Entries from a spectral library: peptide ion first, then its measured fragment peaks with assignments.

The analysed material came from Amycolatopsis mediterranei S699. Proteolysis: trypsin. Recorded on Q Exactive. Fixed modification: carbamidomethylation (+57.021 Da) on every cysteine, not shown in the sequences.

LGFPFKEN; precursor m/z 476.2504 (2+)
70.066[1338] (immonium P),72.081[419],84.081[331] (immonium K-NH3),86.097[6831] (immonium L/I),110.072[132],119.708[101],120.081[10000] (immonium F),129.102[1398],133.061[338] (y1),136.075[344]
143.118[300] (a2),147.113[178],157.132[118],171.113[1013] (b2),175.119[156],183.149[460],199.180[2769],211.144[355],217.133[735] (int(FP-CO)),227.175[2096]
244.091[141] (y2-H2O),245.128[908] (int(FP)),273.159[299],276.169[549] (int(FK)),282.181[305],298.213[160],309.149[292] (y5-NH3++),317.663[2133] (y5++),324.226[173],327.712[1489]
331.197[2096],363.230[146],373.173[174] (y3-NH3),373.221[1205] (int(PFK)),390.198[1393] (y3),433.209[176],444.281[735],484.253[277],502.265[1323] (int(PFKE)),537.264[772] (y4)
557.361[282],609.340[107],616.308[146] (y5-H2O),617.291[622] (y5-NH3),634.319[3442] (y5),654.419[1581],725.453[1204],838.397[175]
Match confidence: 99%

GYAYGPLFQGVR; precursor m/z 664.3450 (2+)
115.087[918],120.081[1504] (immonium F),129.103[1057],130.086[246],136.076[4419] (immonium Y),143.082[869],143.118[308],147.113[264],155.082[367] (int(GP)),159.091[422]
173.129[258],175.119[1522] (y1),177.102[1227],178.054[1015],183.151[422],193.097[5835] (a2),193.116[326],207.113[1206] (int(YA-CO)),210.026[969],221.092[5640] (b2)
235.109[396] (int(YA)),242.150[285],247.107[399],278.113[441],290.187[1570],292.129[4263] (b3),304.129[236],318.182[886],331.210[340] (y3),349.149[416]
408.740[2316] (y7++),427.195[257],437.255[370] (y8++),459.265[837] (y4),484.217[415],589.327[412],606.335[1952] (y5),607.330[330],679.310[269],719.418[835] (y6)
798.349[265],816.471[5308] (y7),873.494[10000] (y8),906.441[342],1010.514[276],1036.556[3479] (y9),1107.592[1631] (y10),1184.467[278]
Match confidence: 99%

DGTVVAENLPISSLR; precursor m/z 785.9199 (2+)
110.072[6228],120.081[1962],129.102[10000],175.119[4673] (y1),199.181[4780],227.176[2104],256.092[3096] (b3-H2O),274.102[1093] (b3),288.203[3775] (y2),355.162[1427] (b4-H2O)
373.176[1284] (b4),374.171[1104],432.235[3380],591.840[1623],643.339[6765],672.399[5362] (y6),759.426[1327],886.513[1485],899.522[1947] (y8),900.492[1328]
985.998[1387],986.538[6020],987.009[1513],1028.567[3884] (y9),1045.526[1289],1072.583[1533],1085.614[1551],1099.609[8937] (y10),1101.554[4349],1138.564[1537]
1139.587[1270],1198.682[6289] (y11),1229.656[1449],1230.659[3997]
Match confidence: 90%

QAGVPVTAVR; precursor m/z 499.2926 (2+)
70.066[1307] (immonium P),72.081[2485] (immonium V),74.060[150] (immonium T),83.061[170],84.045[491] (immonium Q-NH3),86.097[1940],101.071[584] (a1),102.055[163],110.072[287],129.102[1787]
136.076[176],147.113[173],154.097[745],155.081[702],157.133[557],169.133[538] (int(VP-CO)),171.112[234] (int(AV)),172.108[851] (a2),175.118[875] (y1),182.092[830] (b2-H2O)
183.077[441] (b2-NH3),185.128[424],197.128[328] (int(VP)),200.102[1302] (b2),201.087[238],208.657[236],239.113[890] (b3-H2O),257.124[974] (b3),257.156[103],310.186[1487]
311.169[1725],315.202[594],321.699[1164] (y6++),328.197[401] (y3-NH3),338.181[1495] (b4-H2O),339.173[269],345.224[101] (y3),356.192[403] (b4),369.212[256] (int(PVTA)),446.272[1031] (y4)
459.253[101],478.735[364],490.286[1793] (parent-H2O++),494.259[482],542.784[2172],545.341[490] (y5),593.308[173],625.365[327] (y6-NH3),642.392[10000] (y6),674.382[190]
741.457[251] (y7),798.481[2048] (y8),869.524[334] (y9),890.456[214],987.506[494]
Match confidence: 99%

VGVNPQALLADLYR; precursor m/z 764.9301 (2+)
115.087[631],120.081[609],120.510[613],129.102[782] (a2),157.097[766] (b2),178.052[794],211.144[784],214.118[1207] (int(VN)),226.118[2025] (int(PQ)),256.165[2144] (b3)
271.139[2131] (int(GVN)),297.153[782] (int(PQA)),325.187[848],370.206[2217] (b4),410.235[651] (int(PQAL)),451.262[1277] (y3),566.291[828] (y4),571.815[651] (y10-NH3++),580.326[2610] (y10++),637.329[2566] (y5)
750.412[2957] (y6),863.497[3586] (y7),934.532[5112] (y8),1037.521[1241],1062.576[1945] (y9),1159.642[10000] (y10),1273.674[783] (y11),1274.708[859]
Match confidence: 99%

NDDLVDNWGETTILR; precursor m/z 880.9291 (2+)
136.076[942],175.119[1086] (y1),187.142[793],230.077[5986] (b2),288.203[892] (y2),303.698[1398],345.103[10000] (b3),458.187[4258] (b4),603.389[911] (y5),789.448[6851] (y7)
975.522[3472] (y8),1089.557[3667] (y9),1204.600[8418] (y10),1303.657[4500] (y11)
Match confidence: 99%